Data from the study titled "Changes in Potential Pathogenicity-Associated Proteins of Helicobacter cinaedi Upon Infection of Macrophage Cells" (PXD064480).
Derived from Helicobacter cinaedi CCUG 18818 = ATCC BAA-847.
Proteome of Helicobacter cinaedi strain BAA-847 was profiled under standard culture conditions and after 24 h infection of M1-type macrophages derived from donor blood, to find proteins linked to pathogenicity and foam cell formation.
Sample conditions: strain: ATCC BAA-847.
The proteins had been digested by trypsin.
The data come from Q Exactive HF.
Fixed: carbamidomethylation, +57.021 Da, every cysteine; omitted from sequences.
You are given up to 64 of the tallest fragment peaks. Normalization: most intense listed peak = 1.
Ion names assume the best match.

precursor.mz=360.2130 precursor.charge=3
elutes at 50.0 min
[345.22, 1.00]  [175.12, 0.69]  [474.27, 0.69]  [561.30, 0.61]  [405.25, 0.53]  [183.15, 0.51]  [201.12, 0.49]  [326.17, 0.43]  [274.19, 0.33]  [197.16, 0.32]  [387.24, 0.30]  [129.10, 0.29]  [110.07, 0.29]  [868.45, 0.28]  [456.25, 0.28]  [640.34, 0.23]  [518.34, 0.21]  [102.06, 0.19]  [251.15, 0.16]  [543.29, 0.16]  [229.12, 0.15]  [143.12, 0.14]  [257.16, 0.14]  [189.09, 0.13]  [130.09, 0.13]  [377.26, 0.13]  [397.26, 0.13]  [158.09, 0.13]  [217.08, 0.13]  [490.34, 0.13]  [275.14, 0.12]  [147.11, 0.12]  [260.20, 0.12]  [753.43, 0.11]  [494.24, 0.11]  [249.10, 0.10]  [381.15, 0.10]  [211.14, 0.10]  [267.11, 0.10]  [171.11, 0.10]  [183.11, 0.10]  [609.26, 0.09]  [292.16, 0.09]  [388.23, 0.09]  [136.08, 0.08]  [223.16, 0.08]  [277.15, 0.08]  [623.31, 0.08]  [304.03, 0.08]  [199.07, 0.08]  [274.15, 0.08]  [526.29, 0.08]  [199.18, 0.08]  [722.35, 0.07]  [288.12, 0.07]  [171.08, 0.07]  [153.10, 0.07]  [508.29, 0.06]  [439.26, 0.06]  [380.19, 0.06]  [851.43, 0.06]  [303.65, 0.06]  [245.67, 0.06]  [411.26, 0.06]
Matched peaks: 175.12 = y1 +R | 274.19 = y2 +V | 345.22 = y3 +A | 474.27 = y4 +E | 561.30 = y5 +S | 292.16 = b2 +KY | 405.25 = b3 +L | 518.34 = b4 +I | 158.09 = y1-NH3 | 257.16 = y2-NH3 | 456.25 = y4-H2O | 543.29 = y5-H2O | 274.15 = b2-H2O | 275.14 = b2-NH3 | 387.24 = b3-H2O | 377.26 = a3 | 490.34 = a4 | 143.12 = int AV-CO | 171.11 = int AV | 183.11 = int IS-H2O | 189.09 = int SE-CO | 199.07 = int SE-H2O | 201.12 = int IS | 217.08 = int SE | 277.15 = int YL | 288.12 = int SEA | 102.06 = immonium E | 136.08 = immonium Y
Top candidate: KYLISEAVR
Chance of being right: 0.99
Elemental formula: C49H83N13O14; Monoisotopic mass: 1077.6182 Da; Backbone bonds with an ion: 7 of 8; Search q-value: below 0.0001; Source protein: L-aspartate oxidase (nadB, A0AAI8MNY0); Position in protein: 235-243; Organism: Helicobacter cinaedi
Likely interfering peptide: PIDLNEHLK, 3+, precursor 360.20. Ions: 147.11 = y1 | 211.14 = b2 | 260.20 = y2 | 326.17 = b3 | 397.26 = y3 | 439.26 = b4 | 526.29 = y4 | 640.34 = y5 | 753.43 = y6 | 868.45 = y7